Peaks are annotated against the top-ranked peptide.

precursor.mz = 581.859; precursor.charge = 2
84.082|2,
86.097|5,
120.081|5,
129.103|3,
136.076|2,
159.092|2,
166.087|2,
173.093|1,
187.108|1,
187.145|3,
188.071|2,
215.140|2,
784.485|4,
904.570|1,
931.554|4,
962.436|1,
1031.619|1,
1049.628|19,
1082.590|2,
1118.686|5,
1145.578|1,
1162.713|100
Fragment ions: precursor at 1162.713; imm(F) at 120.081; imm(L/I) at 86.097; y7-NH3 at 931.554; y6-NH3 at 784.485; a2 at 187.145; b2 at 215.140; b8 at 1031.619
ID: TLFPRRIFL (0.90)
Modified residues: none; Calculated monoisotopic mass: 1161.7022 Da; Share of listed intensity explained: 74%; Protein match: Serine/threonine-protein kinase ATR (ATR, Q13535); Precursor neutral mass: 1161.703 Da; Residues whose order the peaks leave open: T1-L2, F3-F8

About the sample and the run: Organism(s): Homo sapiens. Conditions of this sample: material: xenograft tumor from NSG mouse; clinical group: acute myeloid leukemia; extract: MHC class I peptides. Undigested sample; no protease applied. Spectrometer: Q Exactive HF.